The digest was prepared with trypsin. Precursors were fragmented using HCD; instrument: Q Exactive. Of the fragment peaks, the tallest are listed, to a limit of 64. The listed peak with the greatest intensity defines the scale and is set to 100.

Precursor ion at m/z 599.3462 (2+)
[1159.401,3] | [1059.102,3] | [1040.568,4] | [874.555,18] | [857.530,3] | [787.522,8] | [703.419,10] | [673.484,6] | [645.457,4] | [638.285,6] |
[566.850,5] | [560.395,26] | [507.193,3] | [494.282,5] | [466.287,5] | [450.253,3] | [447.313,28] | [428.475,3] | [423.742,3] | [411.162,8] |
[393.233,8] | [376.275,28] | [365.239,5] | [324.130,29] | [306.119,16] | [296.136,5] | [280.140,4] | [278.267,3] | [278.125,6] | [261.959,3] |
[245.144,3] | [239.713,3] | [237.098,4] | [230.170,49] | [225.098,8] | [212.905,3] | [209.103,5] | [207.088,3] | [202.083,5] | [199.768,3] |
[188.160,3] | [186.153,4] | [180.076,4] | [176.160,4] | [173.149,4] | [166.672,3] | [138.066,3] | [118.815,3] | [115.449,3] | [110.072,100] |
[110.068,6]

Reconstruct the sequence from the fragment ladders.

The precursor at m/z 599.3462, charge 2+, has a neutral mass of 1196.678 Da.

y-ion ladder, read starting at the C-terminus, from H2O plus a proton (19.018):
y1 376.275: +357.257 = K(+229.16)
y2 447.313: +71.038 = A
y3 560.395: +113.082 = L/I
y4 673.484: +113.089 = L/I
y5 787.522: +114.038 = N
y6 874.555: +87.033 = S
What is left from the last y ion to MH+: 323.13 = maybe H + W; order not shown

b fragments, read from the N-terminus, starting with one proton (1.007):
b(n) 324.130: +323.123 = maybe H + W; order not shown
b(n) 411.162: +87.032 = S
b(n) 638.285: +227.123 = maybe A + R, or L/I + N, or Q + V; order not shown
Subtracting water and the last b ion from MH+: 541.39 = a gap, not read here

That gives {323.123}SNLLAK[TMT6plex]; these steps do not settle the rest. Each L may be isoleucine.

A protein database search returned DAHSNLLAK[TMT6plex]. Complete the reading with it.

DAH accounts for the 323.123 gap (calc. 323.123).
Whole peptide: calculated 1196.672 Da, measured 1196.678.

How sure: 99%
Identified fragments:
  376.275 y1
  447.313 y2
  560.395 y3
  673.484 y4
  787.522 y5
  874.555 y6
  324.130 b3
  411.162 b4
  638.285 b6
  857.530 y6-NH3
  306.119 b3-H2O
  507.193 b5-H2O
  296.136 a3
  202.083 internal SN
  207.088 internal HS-H2O
  209.103 internal AH
  225.098 internal HS
  110.072 imm(H)
  230.170 cleaved tag